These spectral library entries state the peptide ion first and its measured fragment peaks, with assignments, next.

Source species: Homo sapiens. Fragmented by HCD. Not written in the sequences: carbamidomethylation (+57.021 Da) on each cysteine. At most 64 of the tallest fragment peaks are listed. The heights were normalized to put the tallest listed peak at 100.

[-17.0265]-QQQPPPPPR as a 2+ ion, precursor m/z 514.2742
126.06 6.1
129.07 5.8
166.06 2.1
167.12 3.5 "PP-CO internal"
175.12 3.6 "y1"
181.10 1.0
195.08 1.8
195.11 6.8 "PP internal"
208.11 4.2
209.09 3.0
212.10 6.5 "a2"
222.09 9.1 "b2-H2O"
223.07 2.6 "b2-NH3"
233.64 10.3 "y4^2"
237.14 4.3
240.10 37.1 "b2"
257.13 8.6 "QQ internal"
264.17 1.6
272.17 4.4 "y2"
282.17 37.0 "y5^2"
309.20 1.1
310.18 1.1
330.70 85.1 "y6^2"
340.16 2.8 "a3"
350.15 1.8 "b3-H2O"
351.13 9.8 "b3-NH3"
352.20 3.2 "y3-NH3"
368.16 47.7 "b3"
369.23 22.8 "y3"
385.72 4.9
403.16 3.6
420.19 2.4
449.25 3.1 "y4-NH3"
465.21 10.7 "b4"
466.22 1.9
466.28 54.1 "y4"
504.29 2.0
546.31 2.7 "y5-NH3"
563.33 67.8 "y5"
643.36 1.8 "y6-NH3"
660.39 100.0 "y6"
727.44 2.4
771.42 6.8 "y7-NH3"
788.45 2.2 "y7"
791.44 4.2
Est. probability: 0.99

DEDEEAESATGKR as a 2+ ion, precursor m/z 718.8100
102.06 6.6 "E immonium"
129.10 7.7
140.66 7.3
144.02 5.6
165.69 6.0
175.12 29.3 "y1"
185.98 6.8
190.20 6.2
217.08 45.7 "a2"
217.99 5.6
227.07 6.9 "b2-H2O"
227.70 6.6
245.08 100.0 "b2"
356.11 7.0 "EDE-H2O internal"
360.10 36.3 "b3"
360.23 11.8 "y3"
361.11 7.8
374.12 23.3 "EDE internal"
461.29 13.6 "y4"
471.13 7.1 "b4-H2O"
489.15 13.3 "b4"
530.76 9.0 "y10-NH3^2"
532.32 9.0 "y5"
539.26 25.0 "y10^2"
590.78 8.9
596.78 13.1 "y11^2"
597.28 14.7 "y11^2+i"
618.19 7.5 "b5"
619.35 70.2 "y6"
661.29 34.5 "y12^2"
709.80 24.9 "precursor-H2O^2"
748.39 57.5 "y7"
819.43 94.9 "y8"
821.43 7.6
948.48 48.8 "y9"
1192.54 27.6 "y11"
Est. probability: 0.99

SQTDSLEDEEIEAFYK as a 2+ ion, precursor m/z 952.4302
118.12 3.1
136.08 4.1 "Y immonium"
143.27 3.3
147.11 6.9 "y1"
175.12 5.4
181.06 4.2
183.52 4.2
192.90 4.2
216.10 53.7 "b2"
236.02 5.1
294.95 6.7
310.18 11.7 "y2"
322.79 5.3
341.80 5.5
404.29 9.5
432.17 7.6 "b4"
457.25 12.7 "y3"
516.29 6.2
518.22 6.2
528.28 11.8 "y4"
614.28 8.5 "b6-H2O"
657.33 21.6 "y5"
770.41 20.3 "y6"
783.38 6.2
796.42 59.7
828.42 100.0
828.93 6.7
831.83 6.6
835.43 27.0
1049.58 11.6
1143.53 25.1 "y9"
1272.56 30.1 "y10"
1386.63 10.6
1472.67 10.9 "y12"
1587.70 8.8 "y13"
Est. probability: 0.99